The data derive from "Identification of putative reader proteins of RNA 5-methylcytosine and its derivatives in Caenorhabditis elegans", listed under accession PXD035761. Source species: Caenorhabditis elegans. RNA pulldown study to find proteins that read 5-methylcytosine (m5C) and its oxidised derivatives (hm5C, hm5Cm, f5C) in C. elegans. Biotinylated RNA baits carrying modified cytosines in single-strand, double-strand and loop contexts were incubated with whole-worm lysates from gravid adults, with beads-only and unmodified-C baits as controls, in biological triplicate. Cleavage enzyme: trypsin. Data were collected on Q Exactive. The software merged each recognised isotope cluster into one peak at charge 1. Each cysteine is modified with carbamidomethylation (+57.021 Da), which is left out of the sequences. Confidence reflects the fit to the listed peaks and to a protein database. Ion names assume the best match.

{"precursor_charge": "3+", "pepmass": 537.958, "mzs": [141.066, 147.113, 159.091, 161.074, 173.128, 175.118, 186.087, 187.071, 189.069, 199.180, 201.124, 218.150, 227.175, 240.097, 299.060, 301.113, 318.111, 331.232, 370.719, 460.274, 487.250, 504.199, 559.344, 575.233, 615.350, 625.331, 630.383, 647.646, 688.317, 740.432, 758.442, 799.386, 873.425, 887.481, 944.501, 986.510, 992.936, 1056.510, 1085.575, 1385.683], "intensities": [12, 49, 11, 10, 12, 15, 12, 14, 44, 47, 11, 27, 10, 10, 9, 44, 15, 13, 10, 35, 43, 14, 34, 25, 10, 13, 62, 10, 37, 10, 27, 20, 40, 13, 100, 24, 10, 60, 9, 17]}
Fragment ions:
m/z 147.113: y1
m/z 199.180: a2
m/z 227.175: b2
m/z 301.113: internal DGQ
m/z 487.250: y4
m/z 615.350: y5
m/z 873.425: y7
m/z 986.510: y8
m/z 1085.575: y9
m/z 1385.683: y12
Top candidate: ILDGQVIEEKPENK [0.99]
Calculated mass: 1610.8516 Da
Backbone bonds with an ion: 7 of 13
Protein's organism: Caenorhabditis elegans
Stretches of unproven order: D3-Q5, P11-N13